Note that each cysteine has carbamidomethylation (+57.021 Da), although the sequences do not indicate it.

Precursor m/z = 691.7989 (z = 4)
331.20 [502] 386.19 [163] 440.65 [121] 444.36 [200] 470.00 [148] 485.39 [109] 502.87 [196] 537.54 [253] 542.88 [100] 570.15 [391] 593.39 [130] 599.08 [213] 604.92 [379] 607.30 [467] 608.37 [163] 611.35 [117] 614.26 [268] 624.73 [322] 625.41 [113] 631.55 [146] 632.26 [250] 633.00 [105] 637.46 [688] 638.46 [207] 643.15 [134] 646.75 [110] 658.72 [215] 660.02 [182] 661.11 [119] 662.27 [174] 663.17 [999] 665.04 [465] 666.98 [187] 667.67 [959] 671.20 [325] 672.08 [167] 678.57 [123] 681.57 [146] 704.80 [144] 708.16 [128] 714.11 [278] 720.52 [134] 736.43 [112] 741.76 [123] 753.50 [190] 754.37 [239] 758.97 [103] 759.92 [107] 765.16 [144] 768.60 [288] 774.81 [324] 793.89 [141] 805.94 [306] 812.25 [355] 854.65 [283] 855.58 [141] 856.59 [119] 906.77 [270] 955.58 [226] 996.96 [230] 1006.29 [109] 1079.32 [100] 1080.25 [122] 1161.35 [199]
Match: RGGDVES(ph)GKSEHADSDSDTFYIPSK
Conf.: weak, 60%
Not ruled out: RGGDVESGKS(ph)EHADSDSDTFYIPSK (weak, 40%)
Same sequence; the site is what is uncertain.
Precursor neutral mass: 2763.166 Da
Interpreted peaks for the leading candidate: y_3 = 331.20; b_4 = 386.19; y_4 = 444.36; b_11-H3PO4²⁺ = 542.88; b_16³⁺ = 570.15; b_18-H3PO4³⁺ = 604.92; y_5 = 607.30; y_5+i = 608.37; b_12-H3PO4²⁺ = 611.35; b_6 = 614.26; b_18³⁺ = 637.46; y_17³⁺ = 643.15; b_13-H3PO4²⁺ = 646.75; precursor-H3PO4⁴⁺ = 667.67; b_19³⁺ = 671.20; y_6-H2O = 736.43; b_14²⁺ = 753.50; y_6 = 754.37; y_21³⁺ = 793.89; b_22³⁺ = 812.25; b_16²⁺ = 854.65; b_20²⁺ = 1079.32

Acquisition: Organism: Arabidopsis thaliana. Experimental condition: material: guard cell protoplasts; extract: phosphopeptides (HAMMOC enrichment). Cleavage enzyme: trypsin. For these measurements the instrument was LTQ Orbitrap. Fragment m/z values are accurate only to about 0.5.